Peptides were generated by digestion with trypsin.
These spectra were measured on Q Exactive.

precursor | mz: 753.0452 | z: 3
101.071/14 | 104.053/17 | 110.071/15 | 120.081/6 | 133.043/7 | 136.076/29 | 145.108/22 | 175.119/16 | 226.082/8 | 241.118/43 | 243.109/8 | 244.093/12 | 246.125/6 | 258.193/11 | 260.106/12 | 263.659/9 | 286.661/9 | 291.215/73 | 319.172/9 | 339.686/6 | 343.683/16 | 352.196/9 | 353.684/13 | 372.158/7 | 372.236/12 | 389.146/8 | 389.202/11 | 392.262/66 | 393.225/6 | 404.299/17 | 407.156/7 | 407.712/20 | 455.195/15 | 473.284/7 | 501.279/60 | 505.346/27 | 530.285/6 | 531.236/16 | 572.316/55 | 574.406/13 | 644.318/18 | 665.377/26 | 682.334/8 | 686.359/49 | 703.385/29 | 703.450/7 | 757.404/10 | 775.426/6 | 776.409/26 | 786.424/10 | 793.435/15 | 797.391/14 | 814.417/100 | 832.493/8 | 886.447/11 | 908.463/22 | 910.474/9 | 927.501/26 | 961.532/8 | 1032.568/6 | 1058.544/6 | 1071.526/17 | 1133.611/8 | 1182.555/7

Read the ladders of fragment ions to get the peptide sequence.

The neutral mass of the precursor (m/z 753.0452, 3+) is 2256.114 Da.

Here is the y series, read from the C-terminus and starting from water plus a proton (19.018):
y1 291.215: +272.197 = K(+144.10)
y2 392.262: +101.047 = T
y3 505.346: +113.084 = L/I
y4 665.377: +160.031 = C(+57.02)
y5 793.435: +128.058 = Q
y6 908.463: +115.028 = D
y7 1071.526: +163.063 = Y
The whole peptide (MH+) lies 1185.60 above the last y ion, matching an unresolved gap

b-ion series, N-terminus onward, starting at 1.007 (a proton):
b1 258.193: +257.186 = L/I with the terminal +144.10
b2 372.236: +114.043 = N
b3 501.279: +129.043 = E
b4 572.316: +71.037 = A
b5 686.359: +114.043 = N
b6 814.417: +128.058 = Q
b7 927.501: +113.084 = L/I
b8 1058.544: +131.043 = M

Across the two ladders, b 1058.544 to the complement of y 1071.526: 128.06 = Q

The peptide comes out as (+144.10)-INEANQLMQYDQC(+57.02)LTK(+144.10), calculated mass 2256.112 Da. The steps do not tell L from I, so the letters chosen there are not shown by the ladders.

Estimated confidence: 99%
Marked peaks:
imm Q 101.07
imm M 104.05
imm C(cam) 133.04
imm Y 136.08
intact tag 145.11
internal NE-H2O 226.08
internal NQ 243.11
internal NE 244.09
b1 258.19
internal MQ 260.11
y1 291.22
b2 372.24
y2 392.26
internal QYD 407.16
a3 473.28
b3 501.28
y3 505.35
b4 572.32
y4 665.38
b5 686.36
y5-H2O 775.43
y5-NH3 776.41
a6 786.42
y5 793.44
b6-NH3 797.39
b6 814.42
y6 908.46
b7-NH3 910.47
b7 927.50
b8 1058.54
y7 1071.53
y8-NH3 1182.56